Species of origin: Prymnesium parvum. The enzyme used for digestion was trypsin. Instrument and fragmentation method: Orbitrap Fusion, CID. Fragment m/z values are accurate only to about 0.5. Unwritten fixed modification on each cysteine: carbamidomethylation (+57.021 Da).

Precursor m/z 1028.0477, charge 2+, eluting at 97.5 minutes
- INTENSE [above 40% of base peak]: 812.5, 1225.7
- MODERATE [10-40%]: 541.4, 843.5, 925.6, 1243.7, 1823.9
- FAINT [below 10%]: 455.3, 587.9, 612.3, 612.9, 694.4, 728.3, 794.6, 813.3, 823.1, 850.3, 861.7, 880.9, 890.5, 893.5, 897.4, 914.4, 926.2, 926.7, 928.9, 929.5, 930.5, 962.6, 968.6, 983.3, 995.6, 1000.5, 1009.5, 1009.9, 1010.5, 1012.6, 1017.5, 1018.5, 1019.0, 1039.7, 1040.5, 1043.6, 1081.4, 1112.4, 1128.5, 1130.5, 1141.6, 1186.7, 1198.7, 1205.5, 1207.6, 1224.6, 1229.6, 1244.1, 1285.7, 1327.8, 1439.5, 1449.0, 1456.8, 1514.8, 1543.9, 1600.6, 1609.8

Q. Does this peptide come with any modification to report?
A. No, there is none to report.

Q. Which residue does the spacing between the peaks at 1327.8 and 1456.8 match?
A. Gap: 129.0 | Match: glutamate (E) | Residue mass: 129.0

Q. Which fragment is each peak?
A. y5 541.4; y8 +PSS 812.5; y9 +L 925.6; y10 +S 1012.6; y11 +E 1141.6; y12 +G 1198.7; y13 +E 1327.8; y14 +E 1456.8; y15 +S 1543.9; b7 728.3; b9 +EG 914.4; b10 +E 1043.6; b11 +S 1130.5; b12 +L 1243.7; b15 +PSS 1514.8; b18 +PLV 1823.9; y10-NH3 995.6; y18-H2O++ 926.2; b9-NH3 897.4; b12-H2O 1225.7; precursor-H2O++ 1019.0

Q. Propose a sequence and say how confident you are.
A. VSLIVSEEGESLPSSPLVGR, high

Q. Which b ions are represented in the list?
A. b7, b9, b10, b11, b12, b15 and b18.

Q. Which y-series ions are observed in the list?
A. y5, y8, y9, y10, y11, y12, y13, y14 and y15.

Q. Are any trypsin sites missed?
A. Missed sites: 0.